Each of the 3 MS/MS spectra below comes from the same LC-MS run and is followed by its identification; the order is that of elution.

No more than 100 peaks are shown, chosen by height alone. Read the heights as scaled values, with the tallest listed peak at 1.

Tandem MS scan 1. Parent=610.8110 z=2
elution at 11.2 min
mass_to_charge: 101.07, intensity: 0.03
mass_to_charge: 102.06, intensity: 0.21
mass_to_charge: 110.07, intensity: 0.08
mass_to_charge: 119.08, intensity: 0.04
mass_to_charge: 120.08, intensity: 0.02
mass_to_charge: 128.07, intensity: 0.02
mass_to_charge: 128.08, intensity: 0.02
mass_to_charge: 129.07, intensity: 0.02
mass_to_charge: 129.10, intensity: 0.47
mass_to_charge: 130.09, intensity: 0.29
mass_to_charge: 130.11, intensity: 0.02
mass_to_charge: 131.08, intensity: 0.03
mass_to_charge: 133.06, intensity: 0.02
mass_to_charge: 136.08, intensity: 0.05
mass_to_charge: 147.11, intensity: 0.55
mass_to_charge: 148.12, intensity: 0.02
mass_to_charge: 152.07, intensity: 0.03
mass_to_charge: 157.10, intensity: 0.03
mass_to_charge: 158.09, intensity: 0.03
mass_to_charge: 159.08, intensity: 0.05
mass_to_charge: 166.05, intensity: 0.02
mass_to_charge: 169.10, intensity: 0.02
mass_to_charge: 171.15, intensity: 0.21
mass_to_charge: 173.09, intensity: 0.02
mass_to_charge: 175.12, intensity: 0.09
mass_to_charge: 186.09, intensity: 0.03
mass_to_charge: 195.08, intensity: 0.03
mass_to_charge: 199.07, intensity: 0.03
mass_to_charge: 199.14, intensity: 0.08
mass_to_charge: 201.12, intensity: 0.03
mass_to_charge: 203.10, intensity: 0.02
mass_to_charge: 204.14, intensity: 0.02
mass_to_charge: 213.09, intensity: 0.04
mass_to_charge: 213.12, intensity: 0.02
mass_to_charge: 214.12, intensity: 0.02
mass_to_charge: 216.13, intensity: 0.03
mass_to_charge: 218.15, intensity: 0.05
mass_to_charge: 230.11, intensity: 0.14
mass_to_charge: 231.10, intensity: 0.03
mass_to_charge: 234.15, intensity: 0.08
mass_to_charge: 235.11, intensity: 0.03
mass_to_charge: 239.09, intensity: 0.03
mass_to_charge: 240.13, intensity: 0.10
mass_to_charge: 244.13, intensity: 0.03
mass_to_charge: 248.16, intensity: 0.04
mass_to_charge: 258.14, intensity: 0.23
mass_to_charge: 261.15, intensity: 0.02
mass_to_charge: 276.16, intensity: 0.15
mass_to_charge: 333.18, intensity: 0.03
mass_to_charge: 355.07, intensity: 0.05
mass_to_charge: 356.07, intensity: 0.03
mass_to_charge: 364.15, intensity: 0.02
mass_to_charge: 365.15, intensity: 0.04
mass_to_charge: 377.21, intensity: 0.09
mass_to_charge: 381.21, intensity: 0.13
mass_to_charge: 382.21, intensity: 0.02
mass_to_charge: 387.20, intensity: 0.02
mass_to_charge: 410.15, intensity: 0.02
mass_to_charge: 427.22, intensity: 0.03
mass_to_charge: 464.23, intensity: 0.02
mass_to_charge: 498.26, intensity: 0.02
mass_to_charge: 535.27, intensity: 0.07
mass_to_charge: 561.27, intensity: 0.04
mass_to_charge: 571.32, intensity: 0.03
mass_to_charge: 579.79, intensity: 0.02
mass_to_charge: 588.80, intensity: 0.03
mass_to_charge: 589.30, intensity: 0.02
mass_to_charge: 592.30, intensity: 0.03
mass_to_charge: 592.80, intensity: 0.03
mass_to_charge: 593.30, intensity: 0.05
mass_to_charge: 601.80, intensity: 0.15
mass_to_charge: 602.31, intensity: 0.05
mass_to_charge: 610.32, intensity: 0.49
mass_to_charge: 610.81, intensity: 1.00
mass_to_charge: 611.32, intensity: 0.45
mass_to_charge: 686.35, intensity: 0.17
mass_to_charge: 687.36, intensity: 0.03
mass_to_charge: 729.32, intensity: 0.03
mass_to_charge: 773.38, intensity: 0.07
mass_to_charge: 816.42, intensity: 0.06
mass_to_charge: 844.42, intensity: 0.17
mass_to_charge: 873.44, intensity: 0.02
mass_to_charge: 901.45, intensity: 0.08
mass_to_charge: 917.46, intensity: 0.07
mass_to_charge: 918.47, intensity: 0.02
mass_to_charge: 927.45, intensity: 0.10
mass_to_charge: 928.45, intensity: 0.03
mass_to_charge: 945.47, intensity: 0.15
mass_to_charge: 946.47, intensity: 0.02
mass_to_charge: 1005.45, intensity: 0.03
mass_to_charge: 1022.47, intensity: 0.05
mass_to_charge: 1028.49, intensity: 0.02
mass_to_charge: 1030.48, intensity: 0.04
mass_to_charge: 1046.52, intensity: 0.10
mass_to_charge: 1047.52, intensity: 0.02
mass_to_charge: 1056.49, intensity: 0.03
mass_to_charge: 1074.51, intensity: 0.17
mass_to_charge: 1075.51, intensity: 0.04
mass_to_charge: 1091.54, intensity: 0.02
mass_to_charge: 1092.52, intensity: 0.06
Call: VVTRDDSATEK
Probability correct: 0.99
Annotated peaks: 102.06: imm(E) | 129.10: y1-H2O | 130.09: y1-NH3 | 130.11: y1-H2O isotope | 131.08: int SA-CO | 147.11: y1 | 148.12: y1 isotope | 159.08: int SA | 171.15: a2 | 173.09: int AT | 199.14: b2 | 201.12: int VT | 203.10: int TE-CO | 213.09: int TE-H2O | 231.10: int TE | 258.14: y2-H2O | 276.16: y2 | 377.21: y3 | 387.20: b7^2+ | 464.23: b9-H2O^2+ | 535.27: y5 | 561.27: y10^2+ | 571.32: b5 | 601.80: precursor-H2O^2+ | 602.31: precursor-H2O^2+ isotope | 610.81: precursor^2+ | 611.32: precursor^2+ isotope | 686.35: b6 | 773.38: b7 | 816.42: a8 | 844.42: b8 | 927.45: b9-H2O | 928.45: b9-H2O isotope | 945.47: b9 | 946.47: b9 isotope | 1005.45: y9-NH3 | 1022.47: y9 | 1046.52: a10 | 1047.52: a10 isotope | 1056.49: b10-H2O | 1074.51: b10 | 1075.51: b10 isotope

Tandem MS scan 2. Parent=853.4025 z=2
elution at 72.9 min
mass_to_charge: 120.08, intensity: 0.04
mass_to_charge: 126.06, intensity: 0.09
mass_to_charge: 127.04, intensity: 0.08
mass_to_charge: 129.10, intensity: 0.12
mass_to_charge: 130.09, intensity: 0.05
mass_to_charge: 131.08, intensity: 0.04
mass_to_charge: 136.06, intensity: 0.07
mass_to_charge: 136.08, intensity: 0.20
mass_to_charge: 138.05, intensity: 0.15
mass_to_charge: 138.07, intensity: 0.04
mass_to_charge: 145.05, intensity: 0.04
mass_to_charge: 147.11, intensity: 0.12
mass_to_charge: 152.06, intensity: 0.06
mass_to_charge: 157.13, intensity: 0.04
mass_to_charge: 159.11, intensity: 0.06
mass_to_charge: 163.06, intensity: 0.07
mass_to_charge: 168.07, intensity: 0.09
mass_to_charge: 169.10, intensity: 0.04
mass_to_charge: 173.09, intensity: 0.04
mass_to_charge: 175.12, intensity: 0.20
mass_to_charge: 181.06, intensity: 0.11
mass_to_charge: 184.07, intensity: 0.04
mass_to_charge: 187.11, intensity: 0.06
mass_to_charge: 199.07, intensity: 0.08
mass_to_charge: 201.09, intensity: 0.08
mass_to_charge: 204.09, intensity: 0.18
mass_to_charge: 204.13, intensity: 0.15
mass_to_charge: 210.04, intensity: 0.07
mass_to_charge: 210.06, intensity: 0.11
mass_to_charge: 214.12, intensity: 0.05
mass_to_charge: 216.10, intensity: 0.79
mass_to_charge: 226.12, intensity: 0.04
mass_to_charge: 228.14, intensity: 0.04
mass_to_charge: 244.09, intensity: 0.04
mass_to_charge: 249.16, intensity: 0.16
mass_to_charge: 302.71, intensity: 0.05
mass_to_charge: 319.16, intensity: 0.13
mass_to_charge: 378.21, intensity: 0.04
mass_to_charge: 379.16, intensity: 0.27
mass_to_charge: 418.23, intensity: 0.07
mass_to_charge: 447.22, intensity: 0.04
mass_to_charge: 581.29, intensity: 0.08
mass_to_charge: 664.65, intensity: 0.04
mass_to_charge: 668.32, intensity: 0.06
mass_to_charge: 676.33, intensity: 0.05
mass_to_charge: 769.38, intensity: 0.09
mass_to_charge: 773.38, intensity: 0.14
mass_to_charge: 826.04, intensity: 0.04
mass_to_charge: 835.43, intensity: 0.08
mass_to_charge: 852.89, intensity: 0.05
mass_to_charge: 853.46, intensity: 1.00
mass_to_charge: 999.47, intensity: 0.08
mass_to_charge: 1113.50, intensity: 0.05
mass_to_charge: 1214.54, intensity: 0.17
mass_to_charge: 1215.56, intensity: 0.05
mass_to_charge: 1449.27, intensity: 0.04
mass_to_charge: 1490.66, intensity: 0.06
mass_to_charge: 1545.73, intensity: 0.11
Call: SQYITNTETSYVDGK
Probability correct: 0.99
Annotated peaks: 129.10: y1-H2O | 130.09: y1-NH3 | 136.08: imm(Y) | 147.11: y1 | 187.11: y2-NH3 | 199.07: b2-NH3 | 204.13: y2 | 216.10: b2 | 319.16: y3 | 379.16: b3 | 418.23: y4 | 581.29: y5 | 668.32: y6 | 769.38: y7 | 999.47: y9 | 1113.50: y10 | 1214.54: y11

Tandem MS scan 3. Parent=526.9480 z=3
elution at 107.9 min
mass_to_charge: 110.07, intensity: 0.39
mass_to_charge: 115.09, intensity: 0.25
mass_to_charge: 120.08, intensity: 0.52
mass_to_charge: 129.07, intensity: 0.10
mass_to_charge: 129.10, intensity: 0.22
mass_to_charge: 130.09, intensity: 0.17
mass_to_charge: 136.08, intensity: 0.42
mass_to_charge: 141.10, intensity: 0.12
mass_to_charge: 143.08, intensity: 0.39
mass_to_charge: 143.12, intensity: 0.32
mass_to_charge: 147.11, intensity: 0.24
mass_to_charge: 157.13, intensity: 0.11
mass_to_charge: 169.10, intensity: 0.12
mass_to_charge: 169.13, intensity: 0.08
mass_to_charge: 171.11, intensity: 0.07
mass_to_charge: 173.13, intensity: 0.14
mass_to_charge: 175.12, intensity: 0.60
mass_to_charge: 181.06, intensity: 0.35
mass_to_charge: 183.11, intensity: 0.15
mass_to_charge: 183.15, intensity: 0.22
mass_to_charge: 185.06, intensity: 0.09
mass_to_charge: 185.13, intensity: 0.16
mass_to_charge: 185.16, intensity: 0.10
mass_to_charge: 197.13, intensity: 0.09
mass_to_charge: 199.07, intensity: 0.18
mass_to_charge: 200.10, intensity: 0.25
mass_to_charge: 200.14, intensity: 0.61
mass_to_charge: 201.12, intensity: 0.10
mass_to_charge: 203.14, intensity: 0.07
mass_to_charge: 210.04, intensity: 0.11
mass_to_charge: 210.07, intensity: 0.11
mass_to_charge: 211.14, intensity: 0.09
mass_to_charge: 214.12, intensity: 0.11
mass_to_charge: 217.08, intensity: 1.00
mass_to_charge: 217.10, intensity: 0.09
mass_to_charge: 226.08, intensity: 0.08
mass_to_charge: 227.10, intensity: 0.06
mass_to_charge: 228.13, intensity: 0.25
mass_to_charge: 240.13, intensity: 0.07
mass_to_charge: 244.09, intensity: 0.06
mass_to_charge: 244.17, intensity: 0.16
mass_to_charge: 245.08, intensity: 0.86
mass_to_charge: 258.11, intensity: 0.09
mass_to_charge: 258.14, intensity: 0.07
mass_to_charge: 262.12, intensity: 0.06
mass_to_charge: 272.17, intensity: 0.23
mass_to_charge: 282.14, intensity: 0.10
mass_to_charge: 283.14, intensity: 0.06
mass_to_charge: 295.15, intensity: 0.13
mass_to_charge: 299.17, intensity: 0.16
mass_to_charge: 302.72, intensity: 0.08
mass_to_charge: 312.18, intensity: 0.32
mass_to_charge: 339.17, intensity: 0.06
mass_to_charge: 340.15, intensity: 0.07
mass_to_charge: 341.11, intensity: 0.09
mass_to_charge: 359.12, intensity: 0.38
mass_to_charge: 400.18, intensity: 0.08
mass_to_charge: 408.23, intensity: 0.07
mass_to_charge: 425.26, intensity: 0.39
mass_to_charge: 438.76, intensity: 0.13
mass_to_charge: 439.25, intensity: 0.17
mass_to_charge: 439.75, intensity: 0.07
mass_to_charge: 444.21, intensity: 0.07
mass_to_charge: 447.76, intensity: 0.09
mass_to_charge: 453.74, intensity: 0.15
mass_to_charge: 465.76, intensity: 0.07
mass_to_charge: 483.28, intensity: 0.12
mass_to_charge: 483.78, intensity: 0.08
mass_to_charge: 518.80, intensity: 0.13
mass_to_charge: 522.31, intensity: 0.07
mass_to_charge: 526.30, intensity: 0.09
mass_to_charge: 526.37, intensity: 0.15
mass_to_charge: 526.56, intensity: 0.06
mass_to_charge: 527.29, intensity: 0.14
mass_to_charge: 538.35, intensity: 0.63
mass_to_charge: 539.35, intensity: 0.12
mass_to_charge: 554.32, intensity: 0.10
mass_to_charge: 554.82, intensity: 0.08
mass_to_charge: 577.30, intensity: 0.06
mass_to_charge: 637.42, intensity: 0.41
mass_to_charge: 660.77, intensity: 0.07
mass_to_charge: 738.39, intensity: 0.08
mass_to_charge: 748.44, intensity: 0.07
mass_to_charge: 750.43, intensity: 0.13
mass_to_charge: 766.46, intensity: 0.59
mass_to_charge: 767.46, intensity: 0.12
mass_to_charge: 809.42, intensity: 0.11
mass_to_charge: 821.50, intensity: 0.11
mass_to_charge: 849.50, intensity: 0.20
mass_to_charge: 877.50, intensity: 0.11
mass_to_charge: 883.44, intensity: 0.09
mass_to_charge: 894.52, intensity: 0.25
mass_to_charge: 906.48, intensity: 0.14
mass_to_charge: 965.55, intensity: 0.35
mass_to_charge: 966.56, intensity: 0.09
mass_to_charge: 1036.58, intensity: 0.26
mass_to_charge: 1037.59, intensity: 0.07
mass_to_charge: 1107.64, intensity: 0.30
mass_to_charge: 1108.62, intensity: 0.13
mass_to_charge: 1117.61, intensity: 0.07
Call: DENIAAAQEVLLHR
Probability correct: 0.99
Annotated peaks: 110.07: imm(H) | 115.09: int AA-CO | 143.08: int AA | 157.13: int IA-CO | 175.12: y1 | 185.13: int IA | 200.10: int AQ | 200.14: int NI-CO | 214.12: int AAA | 217.08: a2 | 226.08: int EN-H2O | 228.13: int NI | 244.09: int EN | 245.08: b2 | 258.11: int QE | 295.15: y2-NH3 | 299.17: int NIA | 312.18: y2 | 341.11: b3-H2O | 359.12: b3 | 400.18: int AAQE | 408.23: y3-NH3 | 425.26: y3 | 438.76: y7-H2O^2+ | 439.25: y7-NH3^2+ | 439.75: y7-NH3^2+ isotope | 447.76: y7^2+ | 483.28: y8^2+ | 518.80: y9^2+ | 538.35: y4 | 539.35: y4 isotope | 554.32: y10^2+ | 554.82: y10^2+ isotope | 637.42: y5 | 748.44: y6-H2O | 766.46: y6 | 767.46: y6 isotope | 877.50: y7-NH3 | 894.52: y7 | 965.55: y8 | 966.56: y8 isotope | 1036.58: y9 | 1037.59: y9 isotope

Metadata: Species listed for the study: Caenorhabditis elegans and Homo sapiens. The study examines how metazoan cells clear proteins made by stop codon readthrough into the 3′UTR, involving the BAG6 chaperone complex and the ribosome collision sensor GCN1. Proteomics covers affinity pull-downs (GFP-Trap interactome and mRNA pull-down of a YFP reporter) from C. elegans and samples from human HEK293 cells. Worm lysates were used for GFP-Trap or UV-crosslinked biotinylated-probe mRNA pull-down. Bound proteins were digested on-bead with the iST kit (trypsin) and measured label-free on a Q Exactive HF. Digest: trypsin. Instrument used: Q Exactive HF. Fragmentation used: HCD.